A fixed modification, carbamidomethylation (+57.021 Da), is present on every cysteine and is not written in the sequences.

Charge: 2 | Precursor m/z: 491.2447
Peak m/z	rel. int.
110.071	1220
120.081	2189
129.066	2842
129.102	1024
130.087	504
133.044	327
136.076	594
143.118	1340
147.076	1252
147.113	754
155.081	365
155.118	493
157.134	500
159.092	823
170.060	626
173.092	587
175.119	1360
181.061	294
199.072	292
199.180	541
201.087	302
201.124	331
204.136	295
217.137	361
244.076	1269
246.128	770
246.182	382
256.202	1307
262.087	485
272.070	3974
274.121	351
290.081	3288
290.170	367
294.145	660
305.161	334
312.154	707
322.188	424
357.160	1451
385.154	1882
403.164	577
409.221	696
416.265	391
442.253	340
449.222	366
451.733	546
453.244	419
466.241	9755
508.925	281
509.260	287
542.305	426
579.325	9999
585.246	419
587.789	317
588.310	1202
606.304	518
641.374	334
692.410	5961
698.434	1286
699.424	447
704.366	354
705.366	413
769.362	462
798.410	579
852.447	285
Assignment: ECIIGSFR
Confidence in the match: secure, 99%
PTMs: only the fixed ones
Elemental formula: C42H68N12O13S
Order taken from the database: none
Identified fragments: F immonium at 120.081, C(cam) immonium at 133.044, y1 at 175.119, CI-CO internal at 246.128, a2 at 262.087, b2-H2O at 272.070, CI internal at 274.121, b2 at 290.081, y5++ at 290.170, y2-NH3 at 305.161, y2 at 322.188, b3-H2O at 385.154, b3 at 403.164, y3 at 409.221, y4 at 466.241, y5 at 579.325, y6 at 692.410, y7 at 852.447

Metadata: Sample species: Scophthalmus maximus. Digestion of the proteins employed trypsin. Acquisition: HCD on Q Exactive HF.